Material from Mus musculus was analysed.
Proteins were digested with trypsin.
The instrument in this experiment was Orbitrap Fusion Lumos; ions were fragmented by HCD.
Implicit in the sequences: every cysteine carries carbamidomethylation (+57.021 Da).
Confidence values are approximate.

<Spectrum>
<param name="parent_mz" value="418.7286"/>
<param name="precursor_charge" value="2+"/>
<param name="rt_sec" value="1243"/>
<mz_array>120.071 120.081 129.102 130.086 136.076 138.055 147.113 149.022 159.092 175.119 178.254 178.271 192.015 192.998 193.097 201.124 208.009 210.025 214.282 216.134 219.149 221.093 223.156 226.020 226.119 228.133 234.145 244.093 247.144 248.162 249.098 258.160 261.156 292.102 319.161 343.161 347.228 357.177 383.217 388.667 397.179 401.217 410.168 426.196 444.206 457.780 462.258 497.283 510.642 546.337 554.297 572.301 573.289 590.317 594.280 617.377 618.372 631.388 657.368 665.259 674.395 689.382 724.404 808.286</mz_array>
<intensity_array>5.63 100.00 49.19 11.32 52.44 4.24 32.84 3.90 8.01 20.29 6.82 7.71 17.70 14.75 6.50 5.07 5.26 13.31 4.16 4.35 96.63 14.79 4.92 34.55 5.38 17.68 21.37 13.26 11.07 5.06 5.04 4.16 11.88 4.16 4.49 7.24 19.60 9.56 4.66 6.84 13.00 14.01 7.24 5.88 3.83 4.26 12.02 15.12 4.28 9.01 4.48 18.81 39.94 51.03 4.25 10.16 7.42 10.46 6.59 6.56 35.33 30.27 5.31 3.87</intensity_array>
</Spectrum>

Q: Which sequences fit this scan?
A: FVQDLSK
Conf.: 0.99

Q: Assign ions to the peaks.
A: 120.081 (imm. F) | 219.149 (a2+) | 590.317 (y5+) | 129.102 (y1-H2O+) | 573.289 (y5-NH3+) | 147.113 (y1+) | 689.382 (y6+) | 234.145 (y2+) | 347.228 (y3+) | 572.301 (y5-H2O+) | 228.133 (internal VQ) | 244.093 (internal QD) | 462.258 (y4+) | 130.086 (y1-NH3+) | 247.144 (b2+) | 357.177 (internal QDL) | 343.161 (internal VQD) | 201.124 (internal LS) | 216.134 (y2-H2O+) | 444.206 (internal QDLS)

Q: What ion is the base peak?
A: m/z 120.081, ion imm. F, the immonium ion of phenylalanine.

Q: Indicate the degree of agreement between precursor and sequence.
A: That is an error of -1.6 ppm, since the calculated m/z is 418.7293.

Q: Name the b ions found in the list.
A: b2.

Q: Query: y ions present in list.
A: y1, y2, y3, y4, y5 and y6.